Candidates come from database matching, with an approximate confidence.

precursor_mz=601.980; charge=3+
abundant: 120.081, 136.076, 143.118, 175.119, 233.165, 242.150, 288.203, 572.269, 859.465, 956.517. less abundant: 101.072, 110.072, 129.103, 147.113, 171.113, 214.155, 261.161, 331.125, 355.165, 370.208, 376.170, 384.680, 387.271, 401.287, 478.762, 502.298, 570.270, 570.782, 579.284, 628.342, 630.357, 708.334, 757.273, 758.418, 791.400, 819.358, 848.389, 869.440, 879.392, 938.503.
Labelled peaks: y1 +R at 175.12, y2 +L at 288.20, y3 +V at 387.27, y4 +D at 502.30, y5 +Q at 630.36, y6 +Q at 758.42, y7 +T at 859.47, y8 +P at 956.52, y8^2 at 478.76, b5 at 572.27, y8-H2O at 938.50, immonium Q at 101.07, immonium Y at 136.08
Likeliest peptide: [Acetyl]-ISQSNYIPTQQDVLR (99%)
Modifications: acetylation on the N-terminus
Elemental formula: C78H126N22O27
Matched intensity: 48%
Cleavages seen: 9 of 14
Protein match: Guanine nucleotide-binding protein G(i) subunit alpha-3 (GNAI3, P08754)
Precursor neutral mass: 1802.918 Da

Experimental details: The sample was prepared from Homo sapiens. Sample conditions: material: liver tissue; method: LC-MS/MS, Q Exactive HF. Proteolysis: trypsin. The experiment used HCD for fragmentation.